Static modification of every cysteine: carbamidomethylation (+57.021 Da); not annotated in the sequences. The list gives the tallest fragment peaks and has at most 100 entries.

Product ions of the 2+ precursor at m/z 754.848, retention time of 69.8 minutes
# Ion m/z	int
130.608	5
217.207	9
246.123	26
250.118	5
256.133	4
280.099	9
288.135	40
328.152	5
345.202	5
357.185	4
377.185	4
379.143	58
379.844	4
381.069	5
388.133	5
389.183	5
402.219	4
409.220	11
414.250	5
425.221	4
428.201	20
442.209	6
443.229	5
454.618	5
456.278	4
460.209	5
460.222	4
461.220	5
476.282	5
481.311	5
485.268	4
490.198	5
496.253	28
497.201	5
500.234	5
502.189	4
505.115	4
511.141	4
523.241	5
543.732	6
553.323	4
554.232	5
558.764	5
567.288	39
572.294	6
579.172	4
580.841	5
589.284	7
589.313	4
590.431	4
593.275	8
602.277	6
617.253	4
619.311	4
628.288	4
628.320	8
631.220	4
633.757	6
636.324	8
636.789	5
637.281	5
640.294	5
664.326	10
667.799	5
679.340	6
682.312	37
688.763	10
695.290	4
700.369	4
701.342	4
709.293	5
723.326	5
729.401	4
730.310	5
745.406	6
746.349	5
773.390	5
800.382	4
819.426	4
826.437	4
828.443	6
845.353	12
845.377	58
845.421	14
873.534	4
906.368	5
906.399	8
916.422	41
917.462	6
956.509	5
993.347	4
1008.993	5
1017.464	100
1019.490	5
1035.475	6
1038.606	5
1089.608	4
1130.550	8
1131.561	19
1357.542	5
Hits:
- FACITAYDASFSR (confidence 99%)
PTMs: only the fixed ones
Theoretical neutral mass: 1507.6766 Da
Backbone bonds with an ion: 8 of 12
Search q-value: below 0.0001
Stretches of unproven order: F1-C3, F11-R13
Peak labels:
y9+ 1017.464
b3+ 379.143
y7+ 845.377
y8+ 916.422
y5+ 567.288
y6+ 682.312
y4+ 496.253
y3+ 409.220
b5+ 593.275
y10+ 1130.550
y9-H2O++ 500.234
y11-H2O++ 636.789
y11-NH3++ 637.281

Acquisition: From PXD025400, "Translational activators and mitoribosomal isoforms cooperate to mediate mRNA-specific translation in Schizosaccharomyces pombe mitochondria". The biological material was derived from Schizosaccharomyces pombe 927. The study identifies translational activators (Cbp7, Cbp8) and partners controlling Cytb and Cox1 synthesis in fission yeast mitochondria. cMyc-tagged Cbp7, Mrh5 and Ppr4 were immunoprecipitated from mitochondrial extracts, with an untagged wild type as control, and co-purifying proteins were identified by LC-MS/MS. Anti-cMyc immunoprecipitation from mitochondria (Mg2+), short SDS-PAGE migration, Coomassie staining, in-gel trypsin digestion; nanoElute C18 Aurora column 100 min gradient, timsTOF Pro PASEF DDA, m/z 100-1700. Sample conditions: material: mitochondria; extract: anti-cMyc immunoprecipitate. Proteins were digested with trypsin. The instrument used was timsTOF Pro.